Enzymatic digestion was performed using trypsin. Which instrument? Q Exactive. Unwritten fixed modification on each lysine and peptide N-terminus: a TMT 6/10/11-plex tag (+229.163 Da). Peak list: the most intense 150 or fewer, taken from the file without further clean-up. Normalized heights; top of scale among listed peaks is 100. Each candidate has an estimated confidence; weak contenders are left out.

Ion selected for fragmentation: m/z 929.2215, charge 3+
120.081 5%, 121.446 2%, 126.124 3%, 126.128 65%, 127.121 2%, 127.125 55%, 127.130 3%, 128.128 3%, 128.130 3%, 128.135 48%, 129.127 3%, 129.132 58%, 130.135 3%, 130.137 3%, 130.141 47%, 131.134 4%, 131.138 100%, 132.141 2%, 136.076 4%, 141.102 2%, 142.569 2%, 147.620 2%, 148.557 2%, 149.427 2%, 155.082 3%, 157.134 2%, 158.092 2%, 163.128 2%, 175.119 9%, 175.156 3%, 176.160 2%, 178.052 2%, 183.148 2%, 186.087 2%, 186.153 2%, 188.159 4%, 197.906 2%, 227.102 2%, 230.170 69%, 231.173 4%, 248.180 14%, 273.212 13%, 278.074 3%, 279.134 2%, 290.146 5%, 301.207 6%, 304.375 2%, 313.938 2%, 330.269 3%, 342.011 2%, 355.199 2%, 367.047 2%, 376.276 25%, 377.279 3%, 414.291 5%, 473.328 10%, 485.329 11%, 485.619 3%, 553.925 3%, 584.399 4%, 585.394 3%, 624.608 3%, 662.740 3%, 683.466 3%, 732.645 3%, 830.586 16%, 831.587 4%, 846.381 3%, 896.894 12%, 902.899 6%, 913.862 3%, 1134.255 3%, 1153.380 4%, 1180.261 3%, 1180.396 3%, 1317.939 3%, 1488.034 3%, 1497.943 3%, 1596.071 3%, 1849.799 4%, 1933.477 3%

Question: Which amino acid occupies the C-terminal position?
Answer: K = lysine.

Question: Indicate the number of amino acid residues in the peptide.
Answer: 16 residues long.

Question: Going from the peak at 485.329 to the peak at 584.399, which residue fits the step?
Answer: The gap equals 99.070 and corresponds to valine (V), which has a residue mass of 99.068.

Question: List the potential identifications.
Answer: ALAVVEKPIEEHT[Phospho]PKK
P(correct): 99%

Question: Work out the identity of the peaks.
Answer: reporter ion (126.124), reporter ion (126.128), reporter ion (127.121), reporter ion (127.125), reporter ion (127.130), reporter ion (128.128), reporter ion (128.130), reporter ion (128.135), reporter ion (129.127), reporter ion (129.132), reporter ion (130.135), reporter ion (130.137), reporter ion (130.141), reporter ion (131.134), reporter ion (131.138), reporter ion iso1 (132.141), tag ion (230.170), tag ion iso1 (231.173), a1+ (273.212), b1+ (301.207), y1+ (376.276), y1+ iso1 (377.279), b2+ (414.291), b3+ (485.329), b4+ (584.399), b5+ (683.466), y3+ (830.586), y3+ iso1 (831.587)

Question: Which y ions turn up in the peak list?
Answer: y1 and y3.